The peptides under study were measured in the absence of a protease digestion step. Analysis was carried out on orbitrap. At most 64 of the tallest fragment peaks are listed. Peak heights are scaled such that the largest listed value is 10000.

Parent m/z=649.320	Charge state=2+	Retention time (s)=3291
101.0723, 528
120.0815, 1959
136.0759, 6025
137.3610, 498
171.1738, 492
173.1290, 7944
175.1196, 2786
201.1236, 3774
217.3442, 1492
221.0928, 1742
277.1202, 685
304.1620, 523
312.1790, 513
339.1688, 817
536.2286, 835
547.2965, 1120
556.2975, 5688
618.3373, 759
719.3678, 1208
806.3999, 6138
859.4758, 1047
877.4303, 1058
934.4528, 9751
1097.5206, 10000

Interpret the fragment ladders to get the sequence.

The 2+ precursor ion, m/z 649.320, has neutral mass 1296.625 Da.

y series from the C-terminal end, starting value H2O + H+ (19.018):
y1 175.1196: +156.1018 = R
y2 312.1790: +137.0594 = H
y4 556.2975: +244.1185 = a gap that fits F + P, or L/I + M (order open)
y5 719.3678: +163.0703 = Y
y6 806.3999: +87.0321 = S
y7 877.4303: +71.0304 = A
y8 934.4528: +57.0225 = G
y9 1097.5206: +163.0678 = Y
Spacing between the final y ion and MH+: 200.11 = a gap that fits L/I + S, or T + V (order open)

Partial sequence: <gap 200.11>YGASY<gap 244.1185>HR.

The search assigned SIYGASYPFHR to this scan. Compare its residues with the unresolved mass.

200.11: SI, 200.116 by calculation
244.1185: PF, 244.121 by calculation
The peptide's calculated mass is 1296.625 Da.

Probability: 99%
Explained peaks: 120.0815: F immonium; 136.0759: Y immonium; 173.1290: a2; 175.1196: y1; 201.1236: b2; 221.0928: int YG; 312.1790: y2; 556.2975: y4; 719.3678: y5; 806.3999: y6; 877.4303: y7; 934.4528: y8; 1097.5206: y9